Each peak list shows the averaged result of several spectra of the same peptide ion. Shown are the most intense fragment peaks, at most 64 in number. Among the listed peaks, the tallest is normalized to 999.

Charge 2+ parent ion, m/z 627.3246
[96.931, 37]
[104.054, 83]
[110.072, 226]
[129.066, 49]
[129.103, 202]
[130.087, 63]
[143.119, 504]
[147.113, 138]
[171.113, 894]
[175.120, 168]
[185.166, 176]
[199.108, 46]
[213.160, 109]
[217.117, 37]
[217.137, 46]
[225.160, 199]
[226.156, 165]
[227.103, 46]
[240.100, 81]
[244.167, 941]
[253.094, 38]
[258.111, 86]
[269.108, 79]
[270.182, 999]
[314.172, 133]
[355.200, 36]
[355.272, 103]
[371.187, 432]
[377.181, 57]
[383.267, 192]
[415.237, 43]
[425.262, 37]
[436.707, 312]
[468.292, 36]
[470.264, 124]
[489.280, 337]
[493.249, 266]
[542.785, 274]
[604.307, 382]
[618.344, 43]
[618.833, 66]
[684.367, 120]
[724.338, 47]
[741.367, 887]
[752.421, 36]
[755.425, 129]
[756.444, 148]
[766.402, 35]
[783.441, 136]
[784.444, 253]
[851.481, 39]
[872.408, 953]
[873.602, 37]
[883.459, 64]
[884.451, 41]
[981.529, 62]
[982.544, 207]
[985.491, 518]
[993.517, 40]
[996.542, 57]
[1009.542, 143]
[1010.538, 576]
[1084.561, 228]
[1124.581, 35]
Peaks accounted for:
175.120 y1
425.262 y3
684.367 y5
755.425 y6
883.459 y7
996.542 y8
1124.581 y9
258.111 b2
371.187 b3
240.100 b2-H2O
618.833 p-NH3 2+
104.054 Imm-M
110.072 Imm-H
884.451 y7 isotope
Best hit: EQIQAMQHLR (90%)
Modifications: none
Elemental formula: C52H88N18O16S
Calculated monoisotopic mass: 1252.6346 Da
Bonds covered: 7 of 9

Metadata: Source species: Escherichia coli. Frag. method: HCD.